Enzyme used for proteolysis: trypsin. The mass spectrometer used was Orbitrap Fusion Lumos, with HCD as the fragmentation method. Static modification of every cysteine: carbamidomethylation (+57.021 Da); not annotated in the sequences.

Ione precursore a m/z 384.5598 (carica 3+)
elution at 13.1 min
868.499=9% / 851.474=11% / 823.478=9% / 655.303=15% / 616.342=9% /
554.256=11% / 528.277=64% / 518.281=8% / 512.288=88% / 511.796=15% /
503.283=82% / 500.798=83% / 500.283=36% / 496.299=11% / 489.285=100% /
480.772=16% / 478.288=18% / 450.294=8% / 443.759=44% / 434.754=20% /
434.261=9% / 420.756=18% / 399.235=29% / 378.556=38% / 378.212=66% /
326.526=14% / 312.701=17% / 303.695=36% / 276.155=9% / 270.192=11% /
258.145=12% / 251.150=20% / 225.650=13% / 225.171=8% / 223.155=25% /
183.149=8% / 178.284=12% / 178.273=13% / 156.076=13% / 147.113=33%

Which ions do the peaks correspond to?
147.11 y1 +K; 312.70 y5^2+; 270.19 b2 +RL; 399.24 b3 +E; 528.28 b4 +E; 378.21 b6^2+ +AR; 868.50 b7 +L; 434.75 b7^2+; 503.28 b8^2+ +H; 851.47 b7-NH3; 500.28 a4; 378.56 precursor-H2O^3+; 223.16 int(LH-CO); 251.15 int(LH); 478.29 int(ARLH)

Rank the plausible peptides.
RLEEARLHK
Match confidence: 0.99

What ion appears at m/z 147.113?
At m/z 147.113 the ion is y1, which denotes the last residue (K), charge 1+.

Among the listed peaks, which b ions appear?
b2, b3, b4, b6, b7 and b8.

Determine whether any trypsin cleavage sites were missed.
Missed sites: 2, after R1 and R6.

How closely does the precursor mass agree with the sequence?
A theoretical m/z of 384.5596 puts the error at +0.4 ppm.